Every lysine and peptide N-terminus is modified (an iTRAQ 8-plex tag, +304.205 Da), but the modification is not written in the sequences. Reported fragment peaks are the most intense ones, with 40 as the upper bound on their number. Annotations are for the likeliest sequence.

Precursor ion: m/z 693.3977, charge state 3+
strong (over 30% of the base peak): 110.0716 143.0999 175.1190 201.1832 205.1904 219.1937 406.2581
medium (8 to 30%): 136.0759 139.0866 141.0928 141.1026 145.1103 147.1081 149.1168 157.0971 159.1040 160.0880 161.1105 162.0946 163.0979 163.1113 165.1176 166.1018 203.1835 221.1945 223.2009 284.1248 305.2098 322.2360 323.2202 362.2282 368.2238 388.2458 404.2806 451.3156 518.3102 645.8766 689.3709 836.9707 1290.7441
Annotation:
- 175.1190: y1 +R
- 518.3102: y4 +PVF
- 1290.7441: y8
- 645.8766: y8++
- 836.9707: y12++
- 406.2581: b1 +T
- 689.3709: b4 +PEG
- 305.2098: whole tag
Proposed sequence: TPEGVPEKNPVFR, probability 90%
PTMs: only the fixed ones
Molecular formula: C80[13C]14H152N24[15N]2O26
Calculated mass: 2077.1781 Da
Bond coverage: 5 of 12
Measured neutral mass: 2077.171 Da
Order not shown by the fragments: P2-G4, P6-N9, P10-F12

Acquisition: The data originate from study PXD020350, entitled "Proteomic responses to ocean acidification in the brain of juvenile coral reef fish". Sample organism: Acanthochromis polyacanthus. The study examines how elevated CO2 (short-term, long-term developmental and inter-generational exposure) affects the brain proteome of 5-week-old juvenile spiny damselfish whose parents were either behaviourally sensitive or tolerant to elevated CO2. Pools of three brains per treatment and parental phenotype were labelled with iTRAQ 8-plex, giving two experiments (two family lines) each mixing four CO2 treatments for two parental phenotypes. Sample details: material: whole brain; time: juvenile, 5 weeks old; extract: protein, tryptic peptides, SCX fractionated; mixed channels: control and elevated CO2 (short-term, long-term, inter-generational) for sensitive and tolerant parental phenotypes. Protein cleavage by trypsin. The instrument was Q Exactive HF.